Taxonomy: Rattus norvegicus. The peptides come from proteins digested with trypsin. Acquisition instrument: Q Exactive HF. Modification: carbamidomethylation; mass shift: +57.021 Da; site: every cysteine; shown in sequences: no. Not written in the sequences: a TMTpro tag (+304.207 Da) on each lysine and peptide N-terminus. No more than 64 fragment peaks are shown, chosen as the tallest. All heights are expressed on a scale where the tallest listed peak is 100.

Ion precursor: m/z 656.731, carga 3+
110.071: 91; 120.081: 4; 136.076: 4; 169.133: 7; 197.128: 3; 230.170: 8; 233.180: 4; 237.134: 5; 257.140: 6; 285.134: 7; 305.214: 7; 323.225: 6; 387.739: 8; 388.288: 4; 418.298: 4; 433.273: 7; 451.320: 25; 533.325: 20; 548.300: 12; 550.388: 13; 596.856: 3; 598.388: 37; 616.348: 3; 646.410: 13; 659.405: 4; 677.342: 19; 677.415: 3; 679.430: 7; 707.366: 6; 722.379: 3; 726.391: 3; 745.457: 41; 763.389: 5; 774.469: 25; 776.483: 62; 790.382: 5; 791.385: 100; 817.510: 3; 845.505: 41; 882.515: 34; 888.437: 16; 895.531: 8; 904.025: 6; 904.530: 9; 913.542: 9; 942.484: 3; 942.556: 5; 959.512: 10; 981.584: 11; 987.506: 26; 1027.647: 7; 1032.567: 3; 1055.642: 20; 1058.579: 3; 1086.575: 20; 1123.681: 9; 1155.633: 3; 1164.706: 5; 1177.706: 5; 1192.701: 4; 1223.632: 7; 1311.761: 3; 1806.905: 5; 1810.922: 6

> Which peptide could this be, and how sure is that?
LDIQAPLHPEKV
Assignment confidence: 99%

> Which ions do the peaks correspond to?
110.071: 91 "immonium H"; 120.081: 4 "unknown"; 136.076: 4 "unknown"; 169.133: 7 "unknown"; 197.128: 3 "unknown"; 230.170: 8 "unknown"; 233.180: 4 "unknown"; 237.134: 5 "unknown"; 257.140: 6 "unknown"; 285.134: 7 "unknown"; 305.214: 7 "whole tag"; 323.225: 6 "unknown"; 387.739: 8 "unknown"; 388.288: 4 "unknown"; 418.298: 4 "b1"; 433.273: 7 "unknown"; 451.320: 25 "unknown"; 533.325: 20 "b2"; 548.300: 12 "unknown"; 550.388: 13 "y2"; 596.856: 3 "b8++"; 598.388: 37 "unknown"; 616.348: 3 "unknown"; 646.410: 13 "b3"; 659.405: 4 "PEK internal"; 677.342: 19 "unknown"; 677.415: 3 "unknown"; 679.430: 7 "y3"; 707.366: 6 "unknown"; 722.379: 3 "unknown"; 726.391: 3 "unknown"; 745.457: 41 "unknown"; 763.389: 5 "unknown"; 774.469: 25 "b4"; 776.483: 62 "y4"; 790.382: 5 "unknown"; 791.385: 100 "unknown"; 817.510: 3 "a5"; 845.505: 41 "b5"; 882.515: 34 "unknown"; 888.437: 16 "unknown"; 895.531: 8 "y5-H2O"; 904.025: 6 "unknown"; 904.530: 9 "unknown"; 913.542: 9 "y5"; 942.484: 3 "unknown"; 942.556: 5 "b6"; 959.512: 10 "unknown"; 981.584: 11 "unknown"; 987.506: 26 "unknown"; 1027.647: 7 "a7"; 1032.567: 3 "unknown"; 1055.642: 20 "b7"; 1058.579: 3 "unknown"; 1086.575: 20 "unknown"; 1123.681: 9 "y7"; 1155.633: 3 "unknown"; 1164.706: 5 "a8"; 1177.706: 5 "unknown"; 1192.701: 4 "b8"; 1223.632: 7 "unknown"; 1311.761: 3 "unknown"; 1806.905: 5 "unknown"; 1810.922: 6 "unknown"

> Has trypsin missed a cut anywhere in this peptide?
1, after K11.